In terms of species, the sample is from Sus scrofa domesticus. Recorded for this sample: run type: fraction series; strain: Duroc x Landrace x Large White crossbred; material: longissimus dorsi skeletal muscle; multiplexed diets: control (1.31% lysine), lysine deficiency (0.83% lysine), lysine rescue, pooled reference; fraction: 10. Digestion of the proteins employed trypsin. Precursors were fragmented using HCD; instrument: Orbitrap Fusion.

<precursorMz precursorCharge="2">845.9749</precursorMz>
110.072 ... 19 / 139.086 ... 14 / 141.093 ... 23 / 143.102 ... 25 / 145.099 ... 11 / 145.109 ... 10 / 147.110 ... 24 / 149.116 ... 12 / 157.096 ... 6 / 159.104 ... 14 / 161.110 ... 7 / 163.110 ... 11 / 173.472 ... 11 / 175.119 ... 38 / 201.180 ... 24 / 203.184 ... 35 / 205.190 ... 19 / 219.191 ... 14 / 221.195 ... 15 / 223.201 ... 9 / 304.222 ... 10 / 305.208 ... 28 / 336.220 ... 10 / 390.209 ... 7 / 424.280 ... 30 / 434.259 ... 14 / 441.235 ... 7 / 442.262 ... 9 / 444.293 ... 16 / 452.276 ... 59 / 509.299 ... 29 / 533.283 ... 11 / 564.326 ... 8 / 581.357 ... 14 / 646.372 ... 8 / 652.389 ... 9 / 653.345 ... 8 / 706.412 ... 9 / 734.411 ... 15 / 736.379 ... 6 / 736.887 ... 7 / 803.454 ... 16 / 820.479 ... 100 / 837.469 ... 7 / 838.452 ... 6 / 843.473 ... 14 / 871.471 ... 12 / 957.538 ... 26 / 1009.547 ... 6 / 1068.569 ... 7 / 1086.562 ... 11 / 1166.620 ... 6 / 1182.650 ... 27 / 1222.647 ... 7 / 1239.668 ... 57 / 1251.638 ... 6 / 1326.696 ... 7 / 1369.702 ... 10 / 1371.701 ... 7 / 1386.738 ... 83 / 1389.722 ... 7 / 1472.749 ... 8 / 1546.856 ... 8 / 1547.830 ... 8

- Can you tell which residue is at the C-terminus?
  R (arginine).

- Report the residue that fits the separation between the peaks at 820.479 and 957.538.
  Gap 137.059: histidine (H), residue mass 137.059.

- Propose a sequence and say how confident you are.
  (+304.21)-FGPQHPAAHGVLR 99%

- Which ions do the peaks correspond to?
  110.072 = Imm-H, 157.096 = GV internal, 175.119 = y1, 424.280 = a1, 444.293 = y4, 452.276 = b1, 509.299 = b2, 533.283 = PAAHGV internal, 564.326 = y5-NH3, 581.357 = y5, 652.389 = y6, 734.411 = b4, 803.454 = y8-NH3, 820.479 = y8, 837.469 = prec-NH3^2, 843.473 = a5, 871.471 = b5, 957.538 = y9, 1068.569 = y10-NH3, 1182.650 = y11, 1222.647 = y12-NH3, 1239.668 = y12, 1386.738 = b11-NH3

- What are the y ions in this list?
  y1, y4, y5, y6, y8, y9, y11 and y12.